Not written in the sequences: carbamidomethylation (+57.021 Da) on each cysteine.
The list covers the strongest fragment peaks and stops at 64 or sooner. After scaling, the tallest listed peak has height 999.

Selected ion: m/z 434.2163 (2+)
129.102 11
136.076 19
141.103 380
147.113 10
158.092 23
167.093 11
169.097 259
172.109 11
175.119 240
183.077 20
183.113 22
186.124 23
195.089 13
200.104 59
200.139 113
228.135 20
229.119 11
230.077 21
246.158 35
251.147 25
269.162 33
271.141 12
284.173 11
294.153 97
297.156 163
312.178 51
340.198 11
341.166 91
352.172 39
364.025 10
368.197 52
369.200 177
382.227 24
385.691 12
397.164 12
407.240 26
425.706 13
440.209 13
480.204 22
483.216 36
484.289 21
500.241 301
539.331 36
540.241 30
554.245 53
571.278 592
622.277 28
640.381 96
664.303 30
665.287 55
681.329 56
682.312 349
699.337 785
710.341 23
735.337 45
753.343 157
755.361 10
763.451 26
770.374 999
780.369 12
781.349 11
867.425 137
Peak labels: 175.119 -> y1 +R; 312.178 -> y2 +H; 369.200 -> y3 +G; 500.241 -> y4 +M; 571.278 -> y5 +A; 699.337 -> y6 +Q; 770.374 -> y7 +A; 385.691 -> y7²⁺; 169.097 -> b2 +PA; 297.156 -> b3 +Q; 368.197 -> b4 +A; 158.092 -> y1-NH3; 352.172 -> y3-NH3; 483.216 -> y4-NH3; 682.312 -> y6-NH3; 753.343 -> y7-NH3; 141.103 -> a2; 269.162 -> a3; 340.198 -> a4; 425.706 -> p-NH3²⁺; 867.425 -> p; 167.093 -> int(GH-CO); 172.109 -> int(AQ-CO); 195.089 -> int(GH); 200.104 -> int(AQ); 271.141 -> int(AQA); 397.164 -> int(AMGH)
Peptide candidates:
1. PAQAMGHR | 0.99
Modified residues: none
Molecular formula: C35H58N14O10S
Monoisotopic mass: 866.4181 Da
Precursor error: -0.1 ppm
Cleavages seen: 7 of 7
Peptide ends: one end was not made by the enzyme
Stretches of unproven order: none

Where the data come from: Species listed for the study: Spodoptera frugiperda and Trichoplusia ni. The protease here was trypsin. Note that fragments of known charge are reported as if singly charged.